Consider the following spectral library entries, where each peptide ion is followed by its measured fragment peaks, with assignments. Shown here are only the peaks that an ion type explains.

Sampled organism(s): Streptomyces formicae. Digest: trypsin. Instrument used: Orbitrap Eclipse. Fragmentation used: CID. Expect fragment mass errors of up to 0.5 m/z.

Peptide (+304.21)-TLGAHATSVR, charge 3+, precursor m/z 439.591
175.10 154 y1
335.61 472 y6²⁺
378.23 140 a1
392.72 884 b5²⁺
428.20 313 b6²⁺
433.62 999 precursor-H2O³⁺
462.30 460 y4
522.27 120 b8²⁺
533.33 758 y5
534.31 115 y5 isotope
562.94 71 b9-H2O²⁺
576.39 116 b3
647.36 842 b4
670.27 85 y6
Reliability: 99%

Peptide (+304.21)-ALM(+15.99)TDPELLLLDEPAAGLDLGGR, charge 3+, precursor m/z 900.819
402.23 56 y4
471.28 60 b2-H2O
517.31 158 y5
518.22 53 y5 isotope
539.78 66 b7²⁺
596.33 387 b8²⁺
630.39 60 y6
652.89 830 b9²⁺
687.41 363 y7
688.43 157 y7 isotope
709.38 699 a4 or b10²⁺
758.42 169 y8
759.44 91 y8 isotope
765.92 491 b11²⁺
823.45 63 b12²⁺
852.43 304 b5
853.39 122 b5 isotope
926.55 999 y10
927.50 648 y10 isotope
972.48 86 b15²⁺
1007.99 222 b16²⁺
1055.57 190 y11
1078.52 81 b7
1093.07 203 b18²⁺
1152.57 51 y12-H2O
1170.58 490 y12
1171.60 436 y12 isotope
1191.66 123 b8
1192.65 97 b8 isotope
1283.67 207 y13
1284.62 175 y13 isotope
1304.69 188 b9
1305.72 175 b9 isotope
1417.78 104 b10
1418.75 108 b10 isotope
1530.84 54 b11
1774.86 51 b13
Reliability: 99%